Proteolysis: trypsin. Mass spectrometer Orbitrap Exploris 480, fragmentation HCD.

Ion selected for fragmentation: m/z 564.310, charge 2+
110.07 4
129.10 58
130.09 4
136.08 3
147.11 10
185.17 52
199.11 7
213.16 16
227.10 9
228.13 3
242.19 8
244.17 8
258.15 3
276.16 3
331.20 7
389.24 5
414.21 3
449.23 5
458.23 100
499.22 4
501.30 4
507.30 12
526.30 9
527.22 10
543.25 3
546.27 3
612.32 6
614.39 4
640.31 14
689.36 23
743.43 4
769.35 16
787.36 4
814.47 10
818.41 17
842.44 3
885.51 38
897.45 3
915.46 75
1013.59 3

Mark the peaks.
y1 +K (147.11); y2 +E (276.16); y3 +L (389.24); y4 +H (526.30); y5 +Y (689.36); y6 +E (818.41); y7 +P (915.46); y7²⁺ (458.23); b2 +IV (213.16); y1-H2O (129.10); y1-NH3 (130.09); y2-H2O (258.15); y7-H2O (897.45); y7-H2O²⁺ (449.23); a2 (185.17); internal PE-CO (199.11); internal PE (227.10); internal YHL (414.21); internal PEYH (527.22); internal PEYHL (640.31); internal PEYHLE (769.35); imm(H) (110.07); imm(Y) (136.08)

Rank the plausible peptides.
#1 IVPEYHLEK (very strong)

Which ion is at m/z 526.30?
The ion observed at m/z 526.30 is y4. It represents the last 4 residues (HLEK), charge 1+.

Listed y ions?
y1, y2, y3, y4, y5, y6 and y7.